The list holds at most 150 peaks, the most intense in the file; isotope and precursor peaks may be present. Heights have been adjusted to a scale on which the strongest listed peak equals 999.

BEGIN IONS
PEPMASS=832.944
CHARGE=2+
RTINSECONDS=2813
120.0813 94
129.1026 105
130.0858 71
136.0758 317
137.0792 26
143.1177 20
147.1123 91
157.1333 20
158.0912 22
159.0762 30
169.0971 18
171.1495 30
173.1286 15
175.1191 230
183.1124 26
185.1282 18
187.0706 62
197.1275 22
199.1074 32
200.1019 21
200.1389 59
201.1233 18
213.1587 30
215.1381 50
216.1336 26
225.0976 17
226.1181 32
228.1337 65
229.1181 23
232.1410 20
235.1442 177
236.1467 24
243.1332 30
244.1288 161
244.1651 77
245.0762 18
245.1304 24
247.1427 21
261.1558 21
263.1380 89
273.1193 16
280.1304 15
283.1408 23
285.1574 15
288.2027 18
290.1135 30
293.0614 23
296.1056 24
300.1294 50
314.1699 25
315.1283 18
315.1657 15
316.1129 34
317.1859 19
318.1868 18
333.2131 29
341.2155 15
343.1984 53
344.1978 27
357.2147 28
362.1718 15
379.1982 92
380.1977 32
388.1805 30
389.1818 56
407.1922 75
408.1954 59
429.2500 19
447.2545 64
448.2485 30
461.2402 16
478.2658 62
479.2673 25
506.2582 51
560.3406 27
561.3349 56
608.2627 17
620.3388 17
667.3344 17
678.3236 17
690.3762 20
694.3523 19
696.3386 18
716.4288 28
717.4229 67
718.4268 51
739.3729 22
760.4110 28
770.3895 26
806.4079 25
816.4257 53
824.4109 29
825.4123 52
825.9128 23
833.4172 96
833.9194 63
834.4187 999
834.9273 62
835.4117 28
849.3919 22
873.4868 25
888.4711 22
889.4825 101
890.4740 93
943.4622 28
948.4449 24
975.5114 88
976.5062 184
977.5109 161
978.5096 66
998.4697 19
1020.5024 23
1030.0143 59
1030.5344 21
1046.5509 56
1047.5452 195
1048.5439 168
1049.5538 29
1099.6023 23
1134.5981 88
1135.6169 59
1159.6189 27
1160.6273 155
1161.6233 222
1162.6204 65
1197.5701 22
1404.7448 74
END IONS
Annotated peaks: y_1-H2O at 129.10 | y_1-NH3 at 130.09 | immonium Y at 136.08 | immonium Y 13C at 137.08 | y_1 at 147.11 | internal-SGV-H2O at 226.12 | a_2 at 235.14 | a_2 13C at 236.15 | internal-SGV at 244.13 | internal-SGV 13C at 245.13 | b_2 at 263.14 | internal-INS at 315.17 | y_3 at 333.21 | internal-GVLA at 341.22 | internal-SGVL at 357.21 | a_4 at 379.20 | a_4 13C at 380.20 | b_4-H2O at 389.18 | b_4 at 407.19 | y_4-H2O at 429.25 | y_4 at 447.25 | a_5 at 478.27 | a_5 13C at 479.27 | b_5 at 506.26 | y_5 at 560.34 | b_7 at 690.38 | y_7 at 716.43 | b_9-H2O at 816.43 | y_9 at 888.47 | y_10 at 975.51 | y_11 at 1046.55 | y_12 at 1159.62
Assignment: VYSGVLASGDGVINSVK
Reliability: 0.99
Mods: none; Calculated mass: 1663.8781 Da; Bonds covered: 11 of 16

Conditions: Proteins were digested with trypsin. Acquisition details: instrument Q Exactive Plus, fragmentation HCD.